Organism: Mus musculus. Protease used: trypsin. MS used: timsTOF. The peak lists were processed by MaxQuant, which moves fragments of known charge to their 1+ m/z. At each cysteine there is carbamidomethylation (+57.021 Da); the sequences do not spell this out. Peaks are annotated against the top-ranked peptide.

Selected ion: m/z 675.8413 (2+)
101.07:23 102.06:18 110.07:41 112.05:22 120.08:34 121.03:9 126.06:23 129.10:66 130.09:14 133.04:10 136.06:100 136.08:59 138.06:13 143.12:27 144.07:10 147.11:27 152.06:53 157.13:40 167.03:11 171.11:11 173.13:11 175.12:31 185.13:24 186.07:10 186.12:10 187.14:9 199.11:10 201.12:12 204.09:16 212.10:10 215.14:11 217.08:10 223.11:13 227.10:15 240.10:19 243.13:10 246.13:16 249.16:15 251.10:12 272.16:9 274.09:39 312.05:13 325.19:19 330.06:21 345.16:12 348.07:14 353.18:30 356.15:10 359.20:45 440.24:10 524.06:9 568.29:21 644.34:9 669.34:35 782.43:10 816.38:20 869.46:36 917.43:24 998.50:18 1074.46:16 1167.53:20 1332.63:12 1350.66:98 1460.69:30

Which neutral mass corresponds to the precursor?
It is 1349.668 Da, since (m/z − 1.00728) × 2 gives that value.

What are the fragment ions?
101.07 = immonium Q; 102.06 = immonium E; 110.07 = immonium H; 175.12 = y1; 212.10 = a2; 240.10 = b2; 325.19 = a3; 353.18 = b3; 440.24 = y3; 568.29 = y5; 669.34 = y6; 782.43 = y7; 869.46 = y8; 998.50 = y9

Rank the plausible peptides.
(-17.03)-QQIESLTGAHQR
Estimated probability: 99%
Other contenders: -

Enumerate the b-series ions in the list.
b2 and b3.

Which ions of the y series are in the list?
y1, y3, y5, y6, y7, y8 and y9.

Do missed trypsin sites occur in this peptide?
Missed sites: 0.

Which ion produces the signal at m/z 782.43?
The ion y7 accounts for m/z 782.43: the last 7 residues (LTGAHQR), charge 1+.